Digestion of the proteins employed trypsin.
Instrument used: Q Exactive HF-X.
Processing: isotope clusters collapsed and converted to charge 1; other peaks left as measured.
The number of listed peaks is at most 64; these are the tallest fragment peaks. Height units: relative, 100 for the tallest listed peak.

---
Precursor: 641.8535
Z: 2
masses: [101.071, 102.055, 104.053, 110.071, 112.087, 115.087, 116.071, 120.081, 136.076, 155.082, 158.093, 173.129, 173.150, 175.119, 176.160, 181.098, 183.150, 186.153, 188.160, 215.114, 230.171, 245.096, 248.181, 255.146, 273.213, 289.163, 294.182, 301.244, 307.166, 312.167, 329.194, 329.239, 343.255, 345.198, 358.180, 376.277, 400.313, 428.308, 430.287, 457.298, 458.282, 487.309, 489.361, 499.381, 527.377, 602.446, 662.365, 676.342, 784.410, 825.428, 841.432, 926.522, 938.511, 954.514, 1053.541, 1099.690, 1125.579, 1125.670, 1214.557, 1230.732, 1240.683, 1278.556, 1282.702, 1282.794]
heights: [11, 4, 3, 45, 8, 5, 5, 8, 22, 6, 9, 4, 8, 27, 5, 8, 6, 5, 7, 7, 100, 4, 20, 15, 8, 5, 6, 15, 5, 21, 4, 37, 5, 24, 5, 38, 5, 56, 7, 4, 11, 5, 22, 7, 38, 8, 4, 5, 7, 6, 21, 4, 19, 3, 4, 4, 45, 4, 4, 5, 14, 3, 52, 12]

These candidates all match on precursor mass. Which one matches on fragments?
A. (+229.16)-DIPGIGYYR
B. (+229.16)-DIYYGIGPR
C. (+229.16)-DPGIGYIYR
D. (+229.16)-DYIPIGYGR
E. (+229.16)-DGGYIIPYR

Result: B, (+229.16)-DIYYGIGPR. Ion types: b and y; matched: 5 for A, 10 for B, 3 for C, 4 for D and 3 for E.

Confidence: 0.99
Identified fragments:
* 112.09 = immonium R-NH3
* 136.08 = immonium Y
* 158.09 = y1-NH3+
* 175.12 = y1+
* 230.17 = intact tag
* 255.15 = y2-NH3+
* 312.17 = y3-NH3+
* 329.19 = y3+
* 345.20 = b1+
* 430.29 = a2+
* 458.28 = b2+
* 662.37 = y6+
* 784.41 = b4+
* 825.43 = y7+
* 841.43 = b5+
* 926.52 = a6+
* 938.51 = y8+
* 954.51 = b6+
* 1282.70 = p+